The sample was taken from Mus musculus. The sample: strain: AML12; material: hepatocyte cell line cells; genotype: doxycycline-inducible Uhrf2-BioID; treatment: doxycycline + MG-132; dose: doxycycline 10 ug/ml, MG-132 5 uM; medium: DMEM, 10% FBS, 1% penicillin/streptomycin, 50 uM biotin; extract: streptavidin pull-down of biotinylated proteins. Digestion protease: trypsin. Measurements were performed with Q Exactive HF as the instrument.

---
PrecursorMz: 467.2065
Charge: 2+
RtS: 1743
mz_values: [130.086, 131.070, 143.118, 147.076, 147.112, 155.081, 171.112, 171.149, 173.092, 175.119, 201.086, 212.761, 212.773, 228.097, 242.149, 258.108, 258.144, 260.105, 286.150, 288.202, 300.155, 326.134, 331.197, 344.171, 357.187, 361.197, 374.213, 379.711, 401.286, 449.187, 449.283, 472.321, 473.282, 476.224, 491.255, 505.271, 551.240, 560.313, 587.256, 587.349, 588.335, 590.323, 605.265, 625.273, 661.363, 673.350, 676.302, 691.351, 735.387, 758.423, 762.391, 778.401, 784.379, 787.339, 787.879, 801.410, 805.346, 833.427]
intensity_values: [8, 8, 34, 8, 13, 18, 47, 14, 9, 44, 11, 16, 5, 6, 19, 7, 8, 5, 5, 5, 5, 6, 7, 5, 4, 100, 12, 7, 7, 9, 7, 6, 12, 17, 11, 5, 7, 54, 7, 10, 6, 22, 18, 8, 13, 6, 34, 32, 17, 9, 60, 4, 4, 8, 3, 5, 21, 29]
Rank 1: GAEAEDWR - 99%
Theoretical neutral mass: 932.3988 Da
Intensity explained: 29%
Cleavages seen: 6 of 7
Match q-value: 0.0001
Protein match: E3 ubiquitin-protein ligase UHRF1 (Uhrf1, Q8VDF2)
Taxon: Mus musculus
Observed mass: 932.398 Da
Order not shown by the fragments: G1-A2
Marked peaks: 361.20 (y(2)) | 175.12 (y(1)) | 676.30 (y(5)) | 805.35 (y(6)) | 605.27 (y(4)) | 476.22 (y(3)) | 787.34 (y(6)-H2O) | 258.11 (b(3)) | 587.26 (y(4)-H2O) | 344.17 (y(2)-NH3)
Probably co-isolated: VAAMSVAQR, 2+, precursor 466.75. Ions: 171.11 (b(2)) | 242.15 (b(3)) | 374.21 (y(3)) | 473.28 (y(4)) | 560.31 (y(5)) | 691.35 (y(6)) | 762.39 (y(7)) | 833.43 (y(8))